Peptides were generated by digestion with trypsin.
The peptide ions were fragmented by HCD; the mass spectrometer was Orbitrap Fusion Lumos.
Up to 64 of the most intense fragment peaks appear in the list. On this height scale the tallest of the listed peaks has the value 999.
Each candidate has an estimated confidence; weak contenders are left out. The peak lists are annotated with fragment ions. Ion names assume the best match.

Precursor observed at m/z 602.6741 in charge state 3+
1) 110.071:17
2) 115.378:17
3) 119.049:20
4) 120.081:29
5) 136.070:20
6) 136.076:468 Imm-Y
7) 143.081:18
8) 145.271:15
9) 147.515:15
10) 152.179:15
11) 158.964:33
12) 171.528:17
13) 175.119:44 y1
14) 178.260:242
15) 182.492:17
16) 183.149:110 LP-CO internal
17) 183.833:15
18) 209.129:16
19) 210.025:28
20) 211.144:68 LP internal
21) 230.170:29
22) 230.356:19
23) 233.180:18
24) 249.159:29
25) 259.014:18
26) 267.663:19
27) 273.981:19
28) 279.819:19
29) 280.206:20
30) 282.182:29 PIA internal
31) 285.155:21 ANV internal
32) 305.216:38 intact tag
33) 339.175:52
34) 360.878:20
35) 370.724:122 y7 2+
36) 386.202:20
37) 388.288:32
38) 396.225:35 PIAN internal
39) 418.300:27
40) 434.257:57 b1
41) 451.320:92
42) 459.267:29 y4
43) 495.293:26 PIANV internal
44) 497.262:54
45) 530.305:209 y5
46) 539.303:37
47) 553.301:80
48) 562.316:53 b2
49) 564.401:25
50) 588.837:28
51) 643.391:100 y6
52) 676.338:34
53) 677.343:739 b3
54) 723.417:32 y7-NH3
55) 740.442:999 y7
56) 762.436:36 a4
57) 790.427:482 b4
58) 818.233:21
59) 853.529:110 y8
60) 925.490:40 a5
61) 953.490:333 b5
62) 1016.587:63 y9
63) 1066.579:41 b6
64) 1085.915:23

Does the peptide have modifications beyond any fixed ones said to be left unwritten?
Yes, it bears a TMTpro tag on the N-terminus.

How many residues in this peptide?
13 amino acid residues.

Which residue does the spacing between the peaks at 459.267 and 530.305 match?
A residue mass of 71.037, that of alanine (A), matches the observed gap of 71.038.

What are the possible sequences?
(+304.21)-EQDIYLPIANVAR
How sure: confident